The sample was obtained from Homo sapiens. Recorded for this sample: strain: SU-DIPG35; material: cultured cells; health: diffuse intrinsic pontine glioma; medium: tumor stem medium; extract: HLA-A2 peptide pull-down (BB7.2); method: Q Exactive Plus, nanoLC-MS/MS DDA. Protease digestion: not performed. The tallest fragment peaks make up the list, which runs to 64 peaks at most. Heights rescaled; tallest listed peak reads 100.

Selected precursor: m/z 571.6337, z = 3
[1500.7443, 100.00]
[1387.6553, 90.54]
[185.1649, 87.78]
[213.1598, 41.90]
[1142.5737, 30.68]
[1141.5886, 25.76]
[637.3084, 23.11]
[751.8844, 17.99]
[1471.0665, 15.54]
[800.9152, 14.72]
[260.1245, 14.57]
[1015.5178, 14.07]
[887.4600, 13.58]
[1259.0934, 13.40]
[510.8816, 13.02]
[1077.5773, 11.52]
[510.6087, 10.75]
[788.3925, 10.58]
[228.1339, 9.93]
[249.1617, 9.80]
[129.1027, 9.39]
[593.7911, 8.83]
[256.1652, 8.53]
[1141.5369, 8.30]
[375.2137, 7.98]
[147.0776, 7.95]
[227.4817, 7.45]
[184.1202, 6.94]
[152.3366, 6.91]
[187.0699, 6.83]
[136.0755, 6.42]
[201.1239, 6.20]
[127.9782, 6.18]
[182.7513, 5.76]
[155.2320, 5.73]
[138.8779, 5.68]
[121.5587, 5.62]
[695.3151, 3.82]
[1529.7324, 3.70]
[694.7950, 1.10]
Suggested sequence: LVINSGNGAVEDRKPSG, 99%
Modified residues: none
Elemental formula: C71H121N23O26
Theoretical neutral mass: 1711.8853 Da
Backbone bonds with an ion: 8 of 16
Source protein: CD44 antigen (CD44, P16070)
Location: 682-698
Organism: Homo sapiens
Residues whose order the peaks leave open: L1-V2, G6-N7, G8-A9, E11-K14, P15-G17
Fragment assignments:
[1500.7443, 100.00] y15
[1387.6553, 90.54] y14
[185.1649, 87.78] a2
[213.1598, 41.90] b2
[1142.5737, 30.68] n/a
[1141.5886, 25.76] n/a
[637.3084, 23.11] y13²⁺
[751.8844, 17.99] n/a
[1471.0665, 15.54] n/a
[800.9152, 14.72] n/a
[260.1245, 14.57] y3
[1015.5178, 14.07] y10
[887.4600, 13.58] y8
[1259.0934, 13.40] n/a
[510.8816, 13.02] n/a
[1077.5773, 11.52] n/a
[510.6087, 10.75] n/a
[788.3925, 10.58] y7
[228.1339, 9.93] int. IN
[249.1617, 9.80] n/a
[129.1027, 9.39] n/a
[593.7911, 8.83] y12²⁺
[256.1652, 8.53] n/a
[1141.5369, 8.30] n/a
[375.2137, 7.98] n/a
[147.0776, 7.95] n/a
[227.4817, 7.45] n/a
[184.1202, 6.94] n/a
[152.3366, 6.91] n/a
[187.0699, 6.83] n/a
[136.0755, 6.42] n/a
[201.1239, 6.20] n/a
[127.9782, 6.18] n/a
[182.7513, 5.76] n/a
[155.2320, 5.73] n/a
[138.8779, 5.68] n/a
[121.5587, 5.62] n/a
[695.3151, 3.82] n/a
[1529.7324, 3.70] n/a
[694.7950, 1.10] n/a